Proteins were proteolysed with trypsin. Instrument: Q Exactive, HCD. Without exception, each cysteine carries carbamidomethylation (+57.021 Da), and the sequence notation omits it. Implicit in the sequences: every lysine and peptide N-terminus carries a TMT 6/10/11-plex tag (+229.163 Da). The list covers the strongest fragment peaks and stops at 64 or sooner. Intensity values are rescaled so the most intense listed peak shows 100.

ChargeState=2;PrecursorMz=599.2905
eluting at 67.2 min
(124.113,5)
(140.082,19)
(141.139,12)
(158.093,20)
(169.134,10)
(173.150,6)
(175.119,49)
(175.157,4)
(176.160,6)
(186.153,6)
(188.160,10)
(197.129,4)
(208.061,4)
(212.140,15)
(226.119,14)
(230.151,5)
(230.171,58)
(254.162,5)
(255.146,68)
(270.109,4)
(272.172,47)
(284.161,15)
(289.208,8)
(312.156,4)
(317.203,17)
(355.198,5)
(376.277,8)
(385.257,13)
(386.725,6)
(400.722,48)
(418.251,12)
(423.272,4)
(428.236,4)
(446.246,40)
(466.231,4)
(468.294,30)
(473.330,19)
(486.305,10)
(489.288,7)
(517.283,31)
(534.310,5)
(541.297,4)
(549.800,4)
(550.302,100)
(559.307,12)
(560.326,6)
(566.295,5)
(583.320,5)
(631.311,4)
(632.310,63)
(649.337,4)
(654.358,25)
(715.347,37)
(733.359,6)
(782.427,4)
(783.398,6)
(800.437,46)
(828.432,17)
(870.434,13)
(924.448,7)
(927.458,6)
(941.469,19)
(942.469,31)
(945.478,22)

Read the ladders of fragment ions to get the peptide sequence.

With m/z 599.2905 and charge 2+, the precursor has a neutral mass of 1196.566 Da.

y-ion series, C-terminus onward, starting at 19.018 (water plus a proton):
y1 175.119: +156.101 = R
y2 272.172: +97.053 = P
y3 385.257: +113.085 = L/I
Subtracting the last y ion from MH+: 812.32 = an unread stretch

b ladder from the N-terminus, baseline proton = 1.007:
b1 317.203: +316.196 = S with the terminal +229.16
b2 446.246: +129.043 = E
b3 517.283: +71.037 = A
b4 632.310: +115.027 = D

b 632.310 plus y 385.257 differs from the neutral mass plus two protons by 181.01 = T(+79.97)

Match = SEADT(+79.97)LPR, mass (calc.) = 1196.564 Da. The mass differences alone cannot distinguish L from I.

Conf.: 0.99
What each peak is: 550.302 prec-H3PO4++; 255.146 y2-NH3+; 632.310 b4+; 230.171 tag ion; 175.119 y1+; 272.172 y2+; 446.246 b2+; 715.347 b5-H3PO4+; 517.283 b3+; 468.294 y4-H3PO4+; 654.358 y6-H3PO4+; 158.093 y1-NH3+; 317.203 b1+; 828.432 b6-H3PO4+; 385.257 y3+; 418.251 a2+; 289.208 a1+; 489.288 a3+; 783.398 y7-H3PO4+; 583.320 y5-H3PO4+; 254.162 y2-H2O+; 428.236 b2-H2O+